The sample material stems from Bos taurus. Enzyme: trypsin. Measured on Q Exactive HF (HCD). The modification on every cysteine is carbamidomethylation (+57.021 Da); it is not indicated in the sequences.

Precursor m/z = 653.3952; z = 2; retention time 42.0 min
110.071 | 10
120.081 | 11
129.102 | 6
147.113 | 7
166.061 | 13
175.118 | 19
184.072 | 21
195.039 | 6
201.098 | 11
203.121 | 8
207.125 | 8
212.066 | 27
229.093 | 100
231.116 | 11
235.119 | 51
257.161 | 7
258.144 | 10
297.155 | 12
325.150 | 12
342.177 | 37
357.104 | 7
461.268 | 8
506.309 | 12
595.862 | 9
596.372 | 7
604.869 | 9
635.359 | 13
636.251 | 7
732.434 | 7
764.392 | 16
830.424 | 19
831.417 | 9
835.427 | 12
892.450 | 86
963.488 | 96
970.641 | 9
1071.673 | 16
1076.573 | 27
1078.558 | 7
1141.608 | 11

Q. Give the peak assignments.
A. 147.113 is y1; 461.268 is y4; 970.641 is y9; 1071.673 is y10; 604.869 is y11 2+; 235.119 is b2; 732.434 is b7; 129.102 is y1-H2O; 257.161 is y2-H2O; 258.144 is y2-NH3; 595.862 is y11-H2O 2+; 207.125 is a2; 110.071 is imm(H)

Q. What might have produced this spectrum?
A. {"PHTGLLLLSVQK": "99%"}

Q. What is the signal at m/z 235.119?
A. What appears at m/z 235.119 is b2, namely the first 2 residues (PH), charge 1+.

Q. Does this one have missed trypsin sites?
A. None were missed.

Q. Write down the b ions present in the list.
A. b2 and b7.

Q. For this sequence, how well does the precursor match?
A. The theoretical value, m/z 653.3981, yields a relative error of -4.4 ppm.